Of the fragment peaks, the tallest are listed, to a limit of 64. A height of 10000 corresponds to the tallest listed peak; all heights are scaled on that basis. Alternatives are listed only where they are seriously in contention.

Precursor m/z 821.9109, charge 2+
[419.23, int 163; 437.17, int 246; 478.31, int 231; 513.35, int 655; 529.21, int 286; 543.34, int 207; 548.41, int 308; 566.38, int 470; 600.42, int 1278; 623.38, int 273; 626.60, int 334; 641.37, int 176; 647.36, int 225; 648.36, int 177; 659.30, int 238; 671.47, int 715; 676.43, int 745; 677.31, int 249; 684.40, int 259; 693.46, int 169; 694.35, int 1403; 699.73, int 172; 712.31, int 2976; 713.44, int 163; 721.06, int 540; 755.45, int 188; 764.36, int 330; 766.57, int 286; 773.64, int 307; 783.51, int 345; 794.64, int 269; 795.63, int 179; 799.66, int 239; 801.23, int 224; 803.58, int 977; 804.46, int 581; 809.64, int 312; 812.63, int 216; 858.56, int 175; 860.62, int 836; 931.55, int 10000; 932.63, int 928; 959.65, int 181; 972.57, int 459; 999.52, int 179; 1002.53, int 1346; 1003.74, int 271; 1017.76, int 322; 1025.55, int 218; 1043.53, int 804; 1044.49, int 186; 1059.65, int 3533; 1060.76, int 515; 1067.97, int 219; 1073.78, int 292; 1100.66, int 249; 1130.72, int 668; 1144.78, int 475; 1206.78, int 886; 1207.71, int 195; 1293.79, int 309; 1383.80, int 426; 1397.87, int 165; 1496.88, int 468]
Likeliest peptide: DSFSFGAPYAGPSVIK
Confidence: 99%
Elemental formula: C77H111N17O23; Calculated monoisotopic mass: 1641.8039 Da; Backbone bonds with an ion: 11 of 15; Observed mass: 1641.807 Da; Order not shown by the fragments: D1-S2, P8-Y9, P12-V14
Fragment ions: 543.34 y5 | 600.42 y6 | 671.47 y7 | 931.55 y9 | 1002.53 y10 | 1059.65 y11 | 1206.78 y12 | 1293.79 y13 | 647.36 y13^2 | 721.06 y14^2 | 437.17 b4 | 712.31 b7 | 972.57 b9 | 1043.53 b10 | 1100.66 b11 | 1383.80 b14 | 1496.88 b15 | 419.23 b4-18 | 566.38 b5-18 | 623.38 b6-18 | 694.35 b7-18 | 1025.55 b10-18 | 684.40 a7 | 713.44 b7 isotope | 932.63 y9 isotope | 1044.49 b10 isotope | 1060.76 y11 isotope | 1207.71 y12 isotope

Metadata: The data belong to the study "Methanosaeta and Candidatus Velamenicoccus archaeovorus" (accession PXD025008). Sample details: run type: fraction series; organism: Methanosaeta and Candidatus Velamenicoccus archaeovorus (enrichment culture); material: cells; medium: methanogenic medium with limonene as carbon source; extract: 10 000 S pellet (10kS cells); fraction: gel slice 01. The enzyme used for digestion was trypsin. Run on LTQ Orbitrap Velos, fragmented with CID. Low-resolution MS/MS; allow 0.5 m/z on fragment masses.